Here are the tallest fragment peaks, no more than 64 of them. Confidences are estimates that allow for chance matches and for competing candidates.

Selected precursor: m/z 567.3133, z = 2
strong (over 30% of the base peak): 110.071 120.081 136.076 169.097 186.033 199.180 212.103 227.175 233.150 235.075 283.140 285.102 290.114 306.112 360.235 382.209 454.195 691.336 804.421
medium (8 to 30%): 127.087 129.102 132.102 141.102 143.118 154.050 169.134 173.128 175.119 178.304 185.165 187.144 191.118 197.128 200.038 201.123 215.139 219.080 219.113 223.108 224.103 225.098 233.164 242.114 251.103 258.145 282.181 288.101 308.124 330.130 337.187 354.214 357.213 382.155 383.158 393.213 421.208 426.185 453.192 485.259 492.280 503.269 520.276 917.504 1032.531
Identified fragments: y1 = 132.102, y2 = 233.150, b2 = 251.103, b3 = 308.124, b4 = 421.208, b5 = 520.276, y2-H2O = 215.139, b3-H2O = 290.114, a2 = 223.108, a4 = 393.213, a5 = 492.280, immonium Y = 136.076
Interpretation: YSGLVPNAVTL
Match confidence: high, 90%
Runners-up: none close
Calculated monoisotopic mass: 1132.6128 Da
Bonds covered: 6 of 10
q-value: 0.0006
Protein: C-1-tetrahydrofolate synthase, cytoplasmic (O3P69_012202, A0AAW0TC43)
Location: 765-775
Neutral mass: 1132.612 Da
Residues whose order the peaks leave open: Y1-S2, P6-V9

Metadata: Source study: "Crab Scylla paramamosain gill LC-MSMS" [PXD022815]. Material from Scylla paramamosain was analysed. Proteolysis was carried out with trypsin. Fragmentation by HCD; spectra measured on Orbitrap Fusion Lumos.